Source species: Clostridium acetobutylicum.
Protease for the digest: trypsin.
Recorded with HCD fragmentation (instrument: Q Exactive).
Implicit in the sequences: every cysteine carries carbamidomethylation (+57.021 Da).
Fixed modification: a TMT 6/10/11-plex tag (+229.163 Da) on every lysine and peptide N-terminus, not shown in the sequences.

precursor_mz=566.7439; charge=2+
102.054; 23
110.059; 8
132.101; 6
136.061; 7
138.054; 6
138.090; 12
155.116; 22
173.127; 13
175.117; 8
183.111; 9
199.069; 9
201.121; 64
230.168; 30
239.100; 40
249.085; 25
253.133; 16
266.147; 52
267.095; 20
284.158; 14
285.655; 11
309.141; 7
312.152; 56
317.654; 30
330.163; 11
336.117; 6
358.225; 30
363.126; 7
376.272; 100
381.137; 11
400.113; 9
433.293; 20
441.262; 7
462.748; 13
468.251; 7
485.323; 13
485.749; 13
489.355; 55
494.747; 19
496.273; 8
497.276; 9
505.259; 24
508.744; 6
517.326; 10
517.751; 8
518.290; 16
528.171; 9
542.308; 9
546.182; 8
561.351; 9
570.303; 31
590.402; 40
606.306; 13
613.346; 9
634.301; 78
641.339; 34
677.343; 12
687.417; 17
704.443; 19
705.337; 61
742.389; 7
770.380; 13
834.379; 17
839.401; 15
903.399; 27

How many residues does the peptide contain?
It contains 7 residues.

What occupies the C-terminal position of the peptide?
L/I = leucine or isoleucine.

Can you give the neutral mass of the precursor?
Neutral mass: 1131.473 Da; formula: (m/z − 1.00728) × 2.

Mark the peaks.
132.101	y(1)
358.225	b(1)
505.259	b(2)
634.301	b(3)
705.337	b(4)
834.379	b(5)
201.121	y(2)-H3PO4
330.163	y(3)-H3PO4
441.262	b(2)-CH4SO
570.303	b(3)-CH4SO
641.339	b(4)-CH4SO
770.380	b(5)-CH4SO
903.399	b(6)-H3PO4
606.306	a(3)
677.343	a(4)
517.751	precursor-H3PO4++
102.054	imm(E)
230.168	cleaved tag

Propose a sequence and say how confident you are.
QM(ox)EAES(ph)I
Certainty: almost certain, 99%

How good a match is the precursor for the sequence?
Against the calculated m/z of 566.7434, the error is +0.9 ppm.

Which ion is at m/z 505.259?
That's b(2) at m/z 505.259, in other words the first 2 residues (QM), charge 1+.

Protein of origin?
Alpha-S1-casein (CSN1S1, P02662, Bos taurus), residues 74 to 80.